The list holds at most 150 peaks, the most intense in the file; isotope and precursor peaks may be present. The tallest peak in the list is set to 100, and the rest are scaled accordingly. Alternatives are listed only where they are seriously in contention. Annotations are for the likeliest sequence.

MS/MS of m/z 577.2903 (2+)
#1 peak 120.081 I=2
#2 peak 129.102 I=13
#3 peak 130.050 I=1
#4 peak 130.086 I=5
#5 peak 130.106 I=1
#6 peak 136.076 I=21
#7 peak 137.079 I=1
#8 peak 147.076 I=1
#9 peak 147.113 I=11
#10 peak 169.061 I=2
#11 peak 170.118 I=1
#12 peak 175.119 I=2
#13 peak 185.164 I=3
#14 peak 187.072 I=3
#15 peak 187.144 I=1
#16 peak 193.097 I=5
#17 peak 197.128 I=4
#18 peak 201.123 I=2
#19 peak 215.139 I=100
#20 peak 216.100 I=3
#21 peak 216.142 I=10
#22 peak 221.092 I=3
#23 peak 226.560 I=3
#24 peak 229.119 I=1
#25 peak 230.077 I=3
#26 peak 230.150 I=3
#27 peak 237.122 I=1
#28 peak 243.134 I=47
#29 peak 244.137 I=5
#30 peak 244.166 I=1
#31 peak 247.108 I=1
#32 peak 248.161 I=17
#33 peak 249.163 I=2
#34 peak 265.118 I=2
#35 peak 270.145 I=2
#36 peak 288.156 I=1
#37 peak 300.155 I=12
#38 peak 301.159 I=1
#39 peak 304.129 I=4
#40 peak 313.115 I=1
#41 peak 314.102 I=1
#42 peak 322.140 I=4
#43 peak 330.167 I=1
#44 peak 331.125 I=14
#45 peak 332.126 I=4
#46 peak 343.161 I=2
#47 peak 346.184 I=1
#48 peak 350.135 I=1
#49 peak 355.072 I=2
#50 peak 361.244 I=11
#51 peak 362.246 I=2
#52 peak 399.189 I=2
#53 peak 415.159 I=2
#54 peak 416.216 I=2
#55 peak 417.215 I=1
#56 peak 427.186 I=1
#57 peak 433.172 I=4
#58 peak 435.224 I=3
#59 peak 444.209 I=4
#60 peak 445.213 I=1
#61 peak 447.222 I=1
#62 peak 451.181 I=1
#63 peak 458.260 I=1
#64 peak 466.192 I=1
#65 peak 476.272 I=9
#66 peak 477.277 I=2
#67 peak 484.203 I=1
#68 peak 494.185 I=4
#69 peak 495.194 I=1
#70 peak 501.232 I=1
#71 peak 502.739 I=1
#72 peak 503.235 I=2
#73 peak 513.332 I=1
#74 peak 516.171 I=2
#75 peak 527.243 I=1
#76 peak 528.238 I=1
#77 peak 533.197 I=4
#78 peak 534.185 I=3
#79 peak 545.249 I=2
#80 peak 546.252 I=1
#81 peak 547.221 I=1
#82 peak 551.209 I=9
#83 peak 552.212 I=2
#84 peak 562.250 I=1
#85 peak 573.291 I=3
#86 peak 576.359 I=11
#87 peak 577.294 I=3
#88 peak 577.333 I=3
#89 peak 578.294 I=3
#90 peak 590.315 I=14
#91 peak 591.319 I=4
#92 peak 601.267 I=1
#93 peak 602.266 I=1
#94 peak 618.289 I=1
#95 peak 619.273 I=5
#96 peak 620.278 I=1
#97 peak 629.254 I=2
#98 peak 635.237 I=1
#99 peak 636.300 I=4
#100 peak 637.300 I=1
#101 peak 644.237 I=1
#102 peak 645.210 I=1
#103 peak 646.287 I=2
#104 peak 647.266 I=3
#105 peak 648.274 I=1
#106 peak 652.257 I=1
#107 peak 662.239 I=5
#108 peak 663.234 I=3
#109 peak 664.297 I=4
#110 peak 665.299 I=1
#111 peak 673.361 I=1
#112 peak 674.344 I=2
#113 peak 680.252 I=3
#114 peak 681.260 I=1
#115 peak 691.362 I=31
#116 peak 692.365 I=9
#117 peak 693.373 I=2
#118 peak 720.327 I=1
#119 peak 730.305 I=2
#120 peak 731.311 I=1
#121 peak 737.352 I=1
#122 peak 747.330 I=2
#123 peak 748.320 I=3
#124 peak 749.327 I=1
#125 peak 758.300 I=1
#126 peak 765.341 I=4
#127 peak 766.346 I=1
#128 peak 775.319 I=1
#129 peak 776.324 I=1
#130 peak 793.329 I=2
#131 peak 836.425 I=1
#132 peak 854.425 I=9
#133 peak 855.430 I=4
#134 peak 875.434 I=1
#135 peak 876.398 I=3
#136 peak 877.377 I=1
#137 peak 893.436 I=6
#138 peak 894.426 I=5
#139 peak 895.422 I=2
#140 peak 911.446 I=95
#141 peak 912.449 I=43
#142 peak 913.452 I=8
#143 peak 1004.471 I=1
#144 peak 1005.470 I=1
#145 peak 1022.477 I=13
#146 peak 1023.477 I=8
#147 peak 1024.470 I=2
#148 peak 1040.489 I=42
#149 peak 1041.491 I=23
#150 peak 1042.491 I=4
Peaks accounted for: 147.113 y1 | 248.161 y2 | 361.244 y3 | 476.272 y4 | 590.315 y5 | 691.362 y6 | 346.184 y6^2 | 854.425 y7 | 911.446 y8 | 1040.489 y9 | 243.134 b2 | 300.155 b3 | 793.329 b7 | 129.102 y1-H2O | 130.086 y1-NH3 | 230.150 y2-H2O | 458.260 y4-H2O | 573.291 y5-NH3 | 893.436 y8-H2O | 894.426 y8-NH3 | 447.222 y8-H2O^2 | 1022.477 y9-H2O | 775.319 b7-H2O | 215.139 a2 | 765.341 a7 | 577.294 p^2 | 169.061 int EG-H2O | 187.072 int EG | 193.097 int GY-CO | 201.123 int DI-CO | 221.092 int GY | 229.119 int DI | 230.077 int ND | 237.122 int YT-CO | 247.108 int YT-H2O | 265.118 int YT | 304.129 int GYT-H2O | 313.115 int TND-H2O | 322.140 int GYT | 330.167 int DIT | 331.125 int TND | 332.126 int EGY-H2O | 343.161 int NDI | 350.135 int EGY | 444.209 int TNDI | 451.181 int EGYT | 494.185 int YTND | 136.076 imm. Y | 130.106 y1-H2O 13C | 137.079 imm. Y 13C | 216.142 a2 13C | 244.137 b2 13C | 249.163 y2 13C | 301.159 b3 13C | 362.246 y3 13C | 445.213 int TNDI 13C | 477.277 y4 13C | 591.319 y5 13C | 692.365 y6 13C | 693.373 y6 13C2 | 766.346 a7 13C | 776.324 b7-H2O 13C | 855.430 y7 13C | 895.422 y8-NH3 13C | 912.449 y8 13C | 913.452 y8 13C2 | 1023.477 y9-H2O 13C | 1041.491 y9 13C | 1042.491 y9 13C2
Shortlist: {"IEGYTNDITK": "99%"}
Elemental formula: C50H80N12O19
Theoretical neutral mass: 1152.5663 Da
Precursor mass error: -0.2 ppm
Bonds covered: 9 of 9
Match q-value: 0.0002
Taxon: Fervidobacterium pennivorans
Neutral mass: 1152.566 Da
Order not shown by the fragments: none

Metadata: The biological source of the sample is Fervidobacterium pennivorans DSM 9078. Sample conditions: strain: DSM 9078; genome: CP003260. Enzymatic digestion was performed using trypsin. Mass spectrometer: Orbitrap Exploris 480.